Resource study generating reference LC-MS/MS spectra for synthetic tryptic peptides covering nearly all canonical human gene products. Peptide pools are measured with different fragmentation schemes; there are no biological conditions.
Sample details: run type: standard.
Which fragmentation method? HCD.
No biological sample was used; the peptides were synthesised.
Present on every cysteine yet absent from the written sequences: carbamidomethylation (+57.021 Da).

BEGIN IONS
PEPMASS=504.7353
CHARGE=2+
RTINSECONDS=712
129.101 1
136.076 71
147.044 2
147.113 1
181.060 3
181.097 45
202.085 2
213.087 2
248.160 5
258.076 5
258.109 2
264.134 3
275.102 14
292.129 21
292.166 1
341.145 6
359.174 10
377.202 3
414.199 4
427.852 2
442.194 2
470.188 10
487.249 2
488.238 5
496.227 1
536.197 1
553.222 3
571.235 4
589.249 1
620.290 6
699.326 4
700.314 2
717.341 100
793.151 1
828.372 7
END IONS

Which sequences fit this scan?
YQPDQETK
Posterior probability: 99%

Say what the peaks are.
mz,ion
129.101,y1-18
136.076,imm(Y)
147.113,y1
213.087,internal-PD
248.160,y2
258.109,internal-QE
264.134,a2
275.102,b2-17
292.129,b2
341.145,internal-QPD
359.174,y6^2
377.202,y3
414.199,y7-18^2
470.188,internal-PDQE
487.249,y4-18
488.238,y4-17
496.227,precursor-17^2
571.235,internal-PDQET
620.290,y5
699.326,y6-18
700.314,y6-17
717.341,y6
828.372,y7-17

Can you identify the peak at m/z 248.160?
Ion: y2. m/z: 248.160. Corresponds to the last 2 residues (TK), charge 1+.

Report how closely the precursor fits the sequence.
The computed m/z is 504.7353; the error is therefore +0.1 ppm.

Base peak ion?
The annotation at m/z 717.341 is y6, which stands for the last 6 residues (PDQETK), charge 1+.

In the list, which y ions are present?
y1, y2, y3, y5 and y6.